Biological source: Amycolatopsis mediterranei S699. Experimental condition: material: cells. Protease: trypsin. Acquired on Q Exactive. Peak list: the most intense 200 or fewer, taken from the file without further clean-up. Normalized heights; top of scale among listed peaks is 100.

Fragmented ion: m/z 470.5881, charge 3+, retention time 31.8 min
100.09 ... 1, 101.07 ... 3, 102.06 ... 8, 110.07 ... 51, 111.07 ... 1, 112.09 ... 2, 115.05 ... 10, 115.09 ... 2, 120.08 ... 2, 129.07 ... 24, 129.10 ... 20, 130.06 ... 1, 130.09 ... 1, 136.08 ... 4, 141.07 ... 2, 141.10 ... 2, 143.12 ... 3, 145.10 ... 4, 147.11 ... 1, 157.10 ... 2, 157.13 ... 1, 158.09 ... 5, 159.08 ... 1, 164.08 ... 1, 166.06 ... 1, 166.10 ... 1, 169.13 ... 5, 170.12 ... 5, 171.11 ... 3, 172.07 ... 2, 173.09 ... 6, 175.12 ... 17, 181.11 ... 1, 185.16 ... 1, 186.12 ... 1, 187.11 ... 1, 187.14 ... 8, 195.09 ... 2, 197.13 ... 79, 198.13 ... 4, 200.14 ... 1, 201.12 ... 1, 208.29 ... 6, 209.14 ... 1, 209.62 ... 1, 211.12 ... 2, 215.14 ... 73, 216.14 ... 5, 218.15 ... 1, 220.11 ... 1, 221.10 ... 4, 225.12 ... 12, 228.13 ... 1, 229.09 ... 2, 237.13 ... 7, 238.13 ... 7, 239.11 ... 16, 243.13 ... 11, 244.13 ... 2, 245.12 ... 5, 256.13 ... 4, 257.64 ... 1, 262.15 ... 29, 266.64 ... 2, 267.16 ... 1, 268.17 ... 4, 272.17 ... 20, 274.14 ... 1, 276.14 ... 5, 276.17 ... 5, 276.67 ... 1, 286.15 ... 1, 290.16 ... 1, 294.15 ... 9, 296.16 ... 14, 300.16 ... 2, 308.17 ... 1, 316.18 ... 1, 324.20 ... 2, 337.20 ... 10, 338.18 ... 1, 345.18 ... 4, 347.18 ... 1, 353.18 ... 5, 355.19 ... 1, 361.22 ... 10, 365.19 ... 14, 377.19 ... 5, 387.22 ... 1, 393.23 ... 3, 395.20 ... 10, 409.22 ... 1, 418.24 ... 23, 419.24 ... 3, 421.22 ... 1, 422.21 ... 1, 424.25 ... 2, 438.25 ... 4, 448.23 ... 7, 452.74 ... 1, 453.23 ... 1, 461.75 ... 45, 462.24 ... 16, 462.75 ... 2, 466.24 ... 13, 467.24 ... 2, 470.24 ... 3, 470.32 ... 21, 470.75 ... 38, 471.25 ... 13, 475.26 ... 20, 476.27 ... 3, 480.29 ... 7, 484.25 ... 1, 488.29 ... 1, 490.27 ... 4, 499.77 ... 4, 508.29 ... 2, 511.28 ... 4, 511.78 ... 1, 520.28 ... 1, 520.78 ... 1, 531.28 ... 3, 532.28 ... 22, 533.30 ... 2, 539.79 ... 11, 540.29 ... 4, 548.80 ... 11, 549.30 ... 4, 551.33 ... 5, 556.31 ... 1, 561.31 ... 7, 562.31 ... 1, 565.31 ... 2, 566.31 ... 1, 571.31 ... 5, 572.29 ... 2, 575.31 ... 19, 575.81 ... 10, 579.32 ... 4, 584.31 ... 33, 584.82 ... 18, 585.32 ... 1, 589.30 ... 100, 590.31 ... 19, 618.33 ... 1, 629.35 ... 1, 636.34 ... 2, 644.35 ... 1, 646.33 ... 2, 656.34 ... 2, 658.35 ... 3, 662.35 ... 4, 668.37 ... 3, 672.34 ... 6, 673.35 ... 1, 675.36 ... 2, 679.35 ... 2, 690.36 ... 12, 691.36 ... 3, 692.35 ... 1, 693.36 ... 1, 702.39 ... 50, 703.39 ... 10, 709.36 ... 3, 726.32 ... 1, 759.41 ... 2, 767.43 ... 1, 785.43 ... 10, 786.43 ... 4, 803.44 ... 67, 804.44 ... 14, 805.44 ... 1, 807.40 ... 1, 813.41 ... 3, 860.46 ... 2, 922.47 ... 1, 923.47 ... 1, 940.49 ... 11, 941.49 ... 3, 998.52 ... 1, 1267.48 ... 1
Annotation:
175.12  y1
262.15  y2
361.22  y3
181.11  y3 2+
418.24  y4
209.62  y4 2+
475.26  y5
238.13  y5 2+
532.28  y6
266.64  y6 2+
589.30  y7
702.39  y8
803.44  y9
940.49  y10
520.28  y11 2+
548.80  y12 2+
584.31  y13 2+
243.13  b2
158.09  y1-NH3
245.12  y2-NH3
257.64  y6-H2O 2+
286.15  y7-H2O 2+
785.43  y9-H2O
461.75  y10-H2O 2+
511.28  y11-H2O 2+
539.79  y12-H2O 2+
575.31  y13-H2O 2+
225.12  b2-H2O
296.16  b3-H2O
353.18  b4-H2O
690.36  b7-H2O
860.46  b9-H2O
102.06  a1
215.14  a2
101.07  int. AG-CO
115.05  int. GG
129.07  int. AG
129.10  int. GV-CO
143.12  int. LG-CO
157.10  int. GV
171.11  int. LG
172.07  int. GGG
187.11  int. VS
209.14  int. VH-CO
211.12  int. HT-CO
221.10  int. HT-H2O
228.13  int. AGV
229.09  int. GGGG
237.13  int. VH
239.11  int. HT
294.15  int. GVH
338.18  int. VHT
365.19  int. AGVH
395.20  int. GVHT
409.22  int. HTLG
110.07  imm. H
112.09  imm. R-NH3
111.07  imm. H isotope
216.14  a2 isotope
244.13  b2 isotope
419.24  y4 isotope
462.24  y10-H2O 2+ isotope
462.75  y10-H2O 2+ 2nd isotope
476.27  y5 isotope
511.78  y11-H2O 2+ isotope
520.78  y11 2+ isotope
540.29  y12-H2O 2+ isotope
549.30  y12 2+ isotope
575.81  y13-H2O 2+ isotope
584.82  y13 2+ isotope
585.32  y13 2+ 2nd isotope
590.31  y7 isotope
691.36  b7-H2O isotope
703.39  y8 isotope
786.43  y9-H2O isotope
804.44  y9 isotope
805.44  y9 2nd isotope
941.49  y10 isotope
Match: EIAGVHTLGGGGVSR
Confidence: 0.99
PTMs: none
Precursor mass error: +0.1 ppm
Matched intensity: 69%
Bond coverage: 13 of 14
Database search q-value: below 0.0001
Source protein: Asp23/Gls24 family envelope stress response protein (RAM_13595, A0A9R0NV24)
Location: 41-55
Species: Amycolatopsis mediterranei
Measured neutral mass: 1408.742 Da
Order taken from the database: E1-I2